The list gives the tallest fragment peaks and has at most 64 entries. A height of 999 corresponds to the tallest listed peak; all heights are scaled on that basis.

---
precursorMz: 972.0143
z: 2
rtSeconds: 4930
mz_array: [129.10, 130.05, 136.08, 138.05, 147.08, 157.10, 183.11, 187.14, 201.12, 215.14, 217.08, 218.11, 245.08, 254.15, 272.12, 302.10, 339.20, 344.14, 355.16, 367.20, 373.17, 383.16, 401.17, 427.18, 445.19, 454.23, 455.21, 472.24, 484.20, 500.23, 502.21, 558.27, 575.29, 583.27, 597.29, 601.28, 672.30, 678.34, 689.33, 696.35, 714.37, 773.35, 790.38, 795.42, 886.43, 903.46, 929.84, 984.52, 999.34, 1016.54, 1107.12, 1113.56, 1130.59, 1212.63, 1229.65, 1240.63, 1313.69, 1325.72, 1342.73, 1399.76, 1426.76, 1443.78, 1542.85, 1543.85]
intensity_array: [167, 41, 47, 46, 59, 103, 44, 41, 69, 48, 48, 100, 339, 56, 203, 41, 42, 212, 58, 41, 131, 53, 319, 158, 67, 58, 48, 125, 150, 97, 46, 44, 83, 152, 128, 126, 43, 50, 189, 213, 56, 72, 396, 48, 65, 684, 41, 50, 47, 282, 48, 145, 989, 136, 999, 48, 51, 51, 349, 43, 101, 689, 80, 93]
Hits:
* GVDEVTIVNILTNRSNAQ: 99%
Chemical formula: C81H139N25O30
Mass error: +1.1 ppm
Share of listed intensity explained: 86%
Cleavages seen: 14 of 17
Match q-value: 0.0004
Source protein: Annexin A2 (ANXA2, P07355)
Precursor neutral mass: 1942.014 Da
Order not fixed by the main ion series: G1-V2, R14-N16
Peaks accounted for: 147.08 = y1; 218.11 = y2; 575.29 = y5; 689.33 = y6; 790.38 = y7; 903.46 = y8; 1016.54 = y9; 1130.59 = y10; 1229.65 = y11; 1342.73 = y12; 1443.78 = y13; 1542.85 = y14; 157.10 = b2; 272.12 = b3; 401.17 = b4; 500.23 = b5; 601.28 = b6; 714.37 = b7; 130.05 = y1-NH3; 672.30 = y6-NH3; 773.35 = y7-NH3; 886.43 = y8-NH3; 1113.56 = y10-NH3; 1212.63 = y11-NH3; 1325.72 = y12-NH3; 1426.76 = y13-NH3; 383.16 = b4-H2O; 583.27 = b6-H2O; 696.35 = b7-H2O; 795.42 = b8-H2O; 129.10 = a2; 373.17 = a4; 472.24 = a5; 183.11 = int. VT-H2O; 187.14 = int. TI-CO; 201.12 = int. VT; 215.14 = int. TI; 217.08 = int. DE-CO; 245.08 = int. DE; 344.14 = int. VDE; 445.19 = int. DEVT; 1543.85 = y14 isotope

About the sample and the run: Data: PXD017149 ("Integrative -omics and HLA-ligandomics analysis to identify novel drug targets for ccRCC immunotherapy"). The sample was obtained from Homo sapiens. Conditions of this sample: material: tumor tissue; clinical group: clear cell renal cell carcinoma; extract: HLA class II peptides (Tü39 and L243 immunoprecipitation). Enzyme: none (no digestion step). Measured on LTQ Orbitrap (HCD).